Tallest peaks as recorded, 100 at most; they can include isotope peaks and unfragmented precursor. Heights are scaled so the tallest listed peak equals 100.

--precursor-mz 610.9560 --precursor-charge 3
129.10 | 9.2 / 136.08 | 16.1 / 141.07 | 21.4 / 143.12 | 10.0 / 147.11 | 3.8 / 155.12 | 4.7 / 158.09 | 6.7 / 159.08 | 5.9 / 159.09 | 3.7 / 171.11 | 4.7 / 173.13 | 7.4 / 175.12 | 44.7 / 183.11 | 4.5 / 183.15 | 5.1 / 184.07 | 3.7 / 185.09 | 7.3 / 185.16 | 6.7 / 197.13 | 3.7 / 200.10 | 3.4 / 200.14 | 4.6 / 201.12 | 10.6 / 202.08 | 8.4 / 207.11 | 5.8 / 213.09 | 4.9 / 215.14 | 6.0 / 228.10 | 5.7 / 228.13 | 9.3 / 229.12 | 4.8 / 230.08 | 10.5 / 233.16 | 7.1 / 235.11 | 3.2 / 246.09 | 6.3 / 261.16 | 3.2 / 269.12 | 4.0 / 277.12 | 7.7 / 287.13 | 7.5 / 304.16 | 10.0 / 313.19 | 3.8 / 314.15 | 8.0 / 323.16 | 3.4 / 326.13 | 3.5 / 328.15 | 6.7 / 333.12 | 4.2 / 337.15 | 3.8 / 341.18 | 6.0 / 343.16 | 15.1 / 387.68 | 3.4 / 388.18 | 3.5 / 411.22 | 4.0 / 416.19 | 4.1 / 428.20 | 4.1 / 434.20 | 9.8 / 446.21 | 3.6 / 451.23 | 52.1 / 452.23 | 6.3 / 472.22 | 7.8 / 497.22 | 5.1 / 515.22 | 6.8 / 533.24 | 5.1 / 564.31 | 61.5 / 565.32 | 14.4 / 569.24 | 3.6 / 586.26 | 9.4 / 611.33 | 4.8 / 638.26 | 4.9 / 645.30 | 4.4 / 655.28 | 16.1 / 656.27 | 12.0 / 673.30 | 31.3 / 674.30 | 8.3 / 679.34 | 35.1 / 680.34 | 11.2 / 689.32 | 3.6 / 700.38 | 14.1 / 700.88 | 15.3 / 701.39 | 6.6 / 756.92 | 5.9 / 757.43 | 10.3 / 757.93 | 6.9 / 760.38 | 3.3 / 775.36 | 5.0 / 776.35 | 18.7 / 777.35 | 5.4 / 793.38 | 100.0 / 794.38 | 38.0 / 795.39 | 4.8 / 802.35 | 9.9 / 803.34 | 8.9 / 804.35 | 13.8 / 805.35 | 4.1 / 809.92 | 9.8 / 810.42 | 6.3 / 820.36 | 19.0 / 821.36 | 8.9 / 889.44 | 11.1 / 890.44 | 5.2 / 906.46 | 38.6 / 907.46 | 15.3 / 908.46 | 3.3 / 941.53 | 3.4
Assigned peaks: 175.12 y_1, 304.16 y_2, 451.23 y_3, 564.31 y_4, 679.34 y_5, 793.38 y_6, 906.46 y_7, 246.09 b_2, 333.12 b_3, 446.21 b_4, 158.09 y_1-NH3, 287.13 y_2-NH3, 434.20 y_3-NH3, 775.36 y_6-H2O, 776.35 y_6-NH3, 889.44 y_7-NH3, 428.20 b_4-H2O, 173.13 SI-CO internal, 183.11 SI-H2O internal, 184.07 NS-H2O internal, 200.14 IN-CO internal, 201.12 SI internal, 202.08 NS internal, 207.11 SF-CO internal, 228.13 IN internal, 229.12 DI internal, 230.08 ND internal, 233.16 FI-CO internal, 235.11 SF internal, 261.16 FI internal, 277.12 FE internal, 343.16 IND internal, 452.23 y_3 isotope, 565.32 y_4 isotope, 680.34 y_5 isotope, 777.35 y_6-NH3 isotope, 794.38 y_6 isotope, 795.39 y_6 2nd isotope, 890.44 y_7-NH3 isotope, 907.46 y_7 isotope, 908.46 y_7 2nd isotope
Assignment: (cam)-GMSIMNSFINDIFER (prob. 70%); else something else (prob. 30%)
Observed mass: 1829.846 Da

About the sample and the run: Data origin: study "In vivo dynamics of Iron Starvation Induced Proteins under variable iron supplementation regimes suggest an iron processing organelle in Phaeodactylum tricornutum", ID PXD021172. The sample derives from Phaeodactylum tricornutum. Sample conditions: material: cells. The protein sample was treated with trypsin for digestion. Run on Q Exactive Plus.